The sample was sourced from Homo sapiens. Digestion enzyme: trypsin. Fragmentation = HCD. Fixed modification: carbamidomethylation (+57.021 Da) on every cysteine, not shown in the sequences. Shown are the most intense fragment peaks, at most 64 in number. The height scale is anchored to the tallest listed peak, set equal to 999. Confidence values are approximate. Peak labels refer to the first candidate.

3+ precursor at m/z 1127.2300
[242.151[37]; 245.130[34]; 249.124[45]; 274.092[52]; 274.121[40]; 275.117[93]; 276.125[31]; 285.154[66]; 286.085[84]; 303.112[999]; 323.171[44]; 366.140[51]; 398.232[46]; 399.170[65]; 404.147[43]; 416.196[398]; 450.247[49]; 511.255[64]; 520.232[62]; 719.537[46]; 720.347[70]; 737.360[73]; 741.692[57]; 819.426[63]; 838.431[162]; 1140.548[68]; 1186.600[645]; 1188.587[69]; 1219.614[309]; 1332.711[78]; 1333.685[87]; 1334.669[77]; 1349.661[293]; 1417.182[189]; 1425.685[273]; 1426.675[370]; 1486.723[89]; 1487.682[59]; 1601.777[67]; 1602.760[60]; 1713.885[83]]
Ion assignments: {"520.232": "y4", "720.347": "y6", "1186.600": "y11", "1349.661": "y12", "1486.723": "y13", "1425.685": "y25²⁺", "303.112": "b3", "416.196": "b4", "1602.760": "b29²⁺", "1417.182": "y25-NH3²⁺", "286.085": "b3-NH3", "399.170": "b4-NH3", "275.117": "a3", "245.130": "internal MI", "285.154": "internal NLG"}
Best match: NGMIIPSMYNNLGLFINHYPNGVVTVNCAR as its M+1 isotope
Assignment confidence: good
Also possible: none
Modified residues: only the fixed ones | Formula: C149H232N42O42S3 | Explained intensity: 61% | Species: Homo sapiens | Neutral mass: 3378.668 Da (M+1 peak) | Residues the ladder does not order: N1-M3, P6-N17, P20-V24, T25-V26, N27-A29